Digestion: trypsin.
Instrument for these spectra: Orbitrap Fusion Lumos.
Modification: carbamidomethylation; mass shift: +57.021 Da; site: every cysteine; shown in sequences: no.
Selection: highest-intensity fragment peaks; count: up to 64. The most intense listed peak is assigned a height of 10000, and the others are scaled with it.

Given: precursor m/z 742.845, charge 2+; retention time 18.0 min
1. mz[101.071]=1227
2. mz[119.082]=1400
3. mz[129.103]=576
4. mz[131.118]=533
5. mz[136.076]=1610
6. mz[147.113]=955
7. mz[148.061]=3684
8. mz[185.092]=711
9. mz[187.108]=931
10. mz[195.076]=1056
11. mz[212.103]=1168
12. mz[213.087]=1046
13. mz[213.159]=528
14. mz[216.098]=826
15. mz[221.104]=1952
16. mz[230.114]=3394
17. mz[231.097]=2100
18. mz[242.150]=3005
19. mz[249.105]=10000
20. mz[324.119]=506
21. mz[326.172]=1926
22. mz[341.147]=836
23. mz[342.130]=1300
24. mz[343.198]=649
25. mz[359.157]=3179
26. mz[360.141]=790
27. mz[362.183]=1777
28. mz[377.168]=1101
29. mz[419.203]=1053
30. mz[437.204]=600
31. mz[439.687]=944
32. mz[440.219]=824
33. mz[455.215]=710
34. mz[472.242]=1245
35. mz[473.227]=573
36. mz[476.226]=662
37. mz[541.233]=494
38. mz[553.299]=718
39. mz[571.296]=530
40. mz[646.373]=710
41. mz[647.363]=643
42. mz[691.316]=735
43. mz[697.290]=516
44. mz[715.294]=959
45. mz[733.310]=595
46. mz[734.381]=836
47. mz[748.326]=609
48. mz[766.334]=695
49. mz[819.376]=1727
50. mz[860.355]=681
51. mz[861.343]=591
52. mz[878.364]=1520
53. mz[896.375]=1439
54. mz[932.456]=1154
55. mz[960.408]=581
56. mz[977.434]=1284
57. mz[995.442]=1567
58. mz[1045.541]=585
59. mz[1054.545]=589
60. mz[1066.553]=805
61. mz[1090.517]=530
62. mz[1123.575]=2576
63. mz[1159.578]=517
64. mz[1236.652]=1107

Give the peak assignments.
y1 148.061, y2 249.105, y3 377.168, b2 230.114, b8 733.310, b9 896.375, b10 995.442, y2-H2O 231.097, y3-H2O 359.157, y3-NH3 360.141, y4-H2O 472.242, y4-NH3 473.227, y6-H2O 734.381, b2-H2O 212.103, b2-NH3 213.087, b6-H2O 541.233, b8-H2O 715.294, b9-H2O 878.364, b10-H2O 977.434, b11-H2O 1090.517, int VL 213.159, int SQ 216.098, int LQ 242.150, int LQT 343.198, int SSYV 437.204, immonium Q 101.071, immonium Y 136.076

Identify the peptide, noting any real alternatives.
#1 TQGGSQSSYVLQTE | 0.99

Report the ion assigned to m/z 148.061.
Ion: y1. m/z: 148.061. Corresponds to the last residue (E), charge 1+.

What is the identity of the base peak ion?
For m/z 249.105, the assignment is y2: the last 2 residues (TE), charge 1+.